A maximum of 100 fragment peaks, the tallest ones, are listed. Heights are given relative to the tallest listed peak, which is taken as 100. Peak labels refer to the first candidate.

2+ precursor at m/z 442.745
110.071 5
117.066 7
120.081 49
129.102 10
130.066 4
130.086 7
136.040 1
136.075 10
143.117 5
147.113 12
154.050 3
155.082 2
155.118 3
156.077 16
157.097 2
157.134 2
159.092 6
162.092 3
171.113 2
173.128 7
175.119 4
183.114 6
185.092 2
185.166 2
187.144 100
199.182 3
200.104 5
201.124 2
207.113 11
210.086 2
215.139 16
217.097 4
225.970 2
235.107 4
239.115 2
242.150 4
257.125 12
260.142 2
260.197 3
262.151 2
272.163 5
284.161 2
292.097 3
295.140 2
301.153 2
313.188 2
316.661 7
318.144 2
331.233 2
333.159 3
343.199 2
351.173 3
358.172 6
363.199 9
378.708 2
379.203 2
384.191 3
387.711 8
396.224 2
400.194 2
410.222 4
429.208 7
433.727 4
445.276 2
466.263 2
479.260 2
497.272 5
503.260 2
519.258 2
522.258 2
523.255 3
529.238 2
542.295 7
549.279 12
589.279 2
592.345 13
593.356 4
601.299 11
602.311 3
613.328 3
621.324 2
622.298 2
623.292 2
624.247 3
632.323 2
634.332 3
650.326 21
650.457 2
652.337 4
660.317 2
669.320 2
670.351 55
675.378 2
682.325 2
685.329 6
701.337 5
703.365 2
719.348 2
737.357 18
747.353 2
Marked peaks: 156.077 [y(1)]; 257.125 [y(2)]; 358.172 [y(3)]; 429.208 [y(4)]; 542.295 [y(5)]; 613.328 [y(6)]; 670.351 [y(7)]; 215.139 [b(2)]; 272.163 [b(3)]; 343.199 [b(4)]; 239.115 [y(2)-H2O]; 652.337 [y(7)-H2O]; 187.144 [a(2)]; 242.150 [int IGA]; 313.188 [int GALA]; 110.071 [imm H]
Proposed peptides:
1. TIGALATTH (0.99)
Mods: none; Backbone bonds with an ion: 7 of 8; Peptide ends: one end was not made by the enzyme

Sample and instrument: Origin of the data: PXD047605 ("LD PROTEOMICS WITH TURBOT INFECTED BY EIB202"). Taxonomy: Scophthalmus maximus. Sample conditions: material: liver lipid droplets; time: 48 hours post-injection; treatment: PBS injection (control). Digest: trypsin. Tandem mass spectra were obtained on Q Exactive HF by means of HCD fragmentation.